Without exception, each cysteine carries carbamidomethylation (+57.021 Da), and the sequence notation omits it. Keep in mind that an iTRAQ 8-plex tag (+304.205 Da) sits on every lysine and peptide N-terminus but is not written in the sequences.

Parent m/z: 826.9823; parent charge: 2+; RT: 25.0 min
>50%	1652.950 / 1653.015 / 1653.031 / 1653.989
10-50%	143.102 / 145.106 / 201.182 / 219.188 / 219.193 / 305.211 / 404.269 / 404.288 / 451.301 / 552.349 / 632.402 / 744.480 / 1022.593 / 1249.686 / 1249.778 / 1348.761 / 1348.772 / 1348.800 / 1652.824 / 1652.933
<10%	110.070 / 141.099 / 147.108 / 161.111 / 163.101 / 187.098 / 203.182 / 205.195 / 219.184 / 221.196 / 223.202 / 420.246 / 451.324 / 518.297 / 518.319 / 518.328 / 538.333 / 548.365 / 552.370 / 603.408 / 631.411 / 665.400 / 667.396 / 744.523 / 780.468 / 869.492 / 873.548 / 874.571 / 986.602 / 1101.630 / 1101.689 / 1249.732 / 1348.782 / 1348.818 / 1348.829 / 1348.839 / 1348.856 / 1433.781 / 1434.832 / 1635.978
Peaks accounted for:
y1+ +K: 451.32
y2+ +T: 552.37
y3+ +D: 667.40
y4+ +L: 780.47
y6+ +IE: 1022.59
y8+ +NI: 1249.73
b1+ +V: 404.29
b2+ +N: 518.33
b3+ +I: 631.41
b4+ +I: 744.48
b5+ +E: 873.55
b6+ +L: 986.60
b7+ +D: 1101.63
a3+: 603.41
prec+: 1653.02
cleaved tag: 305.21
Proposed sequence: VNIIELDTK (confidence 0.90)
PTMs: only the fixed ones | Theoretical neutral mass: 1651.9970 Da | Mass error: -28.4 ppm | Matched intensity: 26% | Cleavages seen: 8 of 8 | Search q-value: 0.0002 | From protein: 40S ribosomal protein (Ahy_A04g017240, A0A445DAE7) | Protein positions: 152-160 | Neutral mass: 1651.950 Da

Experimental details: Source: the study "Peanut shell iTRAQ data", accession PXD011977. The sample under study is from Arachis hypogaea. Sample details: run type: fraction series; material: shell; extract: high-pH reversed-phase peptide fraction; itraq channels: mixed treatment conditions. The digestion used trypsin. Acquisition was done on TripleTOF 5600.